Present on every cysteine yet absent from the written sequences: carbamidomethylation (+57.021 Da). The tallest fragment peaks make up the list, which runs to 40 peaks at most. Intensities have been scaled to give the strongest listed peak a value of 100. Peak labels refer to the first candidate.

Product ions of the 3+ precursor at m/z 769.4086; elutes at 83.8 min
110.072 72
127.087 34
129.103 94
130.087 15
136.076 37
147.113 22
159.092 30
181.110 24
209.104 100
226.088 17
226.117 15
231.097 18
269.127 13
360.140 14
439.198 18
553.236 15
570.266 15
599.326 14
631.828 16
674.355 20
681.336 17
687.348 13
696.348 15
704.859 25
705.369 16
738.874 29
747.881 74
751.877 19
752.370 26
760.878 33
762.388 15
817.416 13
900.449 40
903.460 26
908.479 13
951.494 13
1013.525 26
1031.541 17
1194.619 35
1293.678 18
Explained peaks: y1-H2O+ 129.103, y1-NH3+ 130.087, Y immonium 136.076, y1+ 147.113, W immonium 159.092, b14++ 817.416, b8+ 900.449, y7+ 903.460, b9+ 1013.525, y8+ 1031.541, y9+ 1194.619, y10+ 1293.678
First choice: KVNDQLSDIVYKDDLNWLK
How sure: 0.90
Modified residues: none | Molecular formula: C104H164N26O33 | Matched intensity: 34% | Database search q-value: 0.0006 | Species: Pogona vitticeps | Measured neutral mass: 2305.204 Da | Order not fixed by the main ion series: K1-D8, L15-L18

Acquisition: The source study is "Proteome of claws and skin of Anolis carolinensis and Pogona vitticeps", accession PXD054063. The study covers Anolis carolinensis and Pogona vitticeps. Sample conditions: material: back skin. Proteolysis: trypsin. Instrument and fragmentation method: Orbitrap Exploris 480, HCD.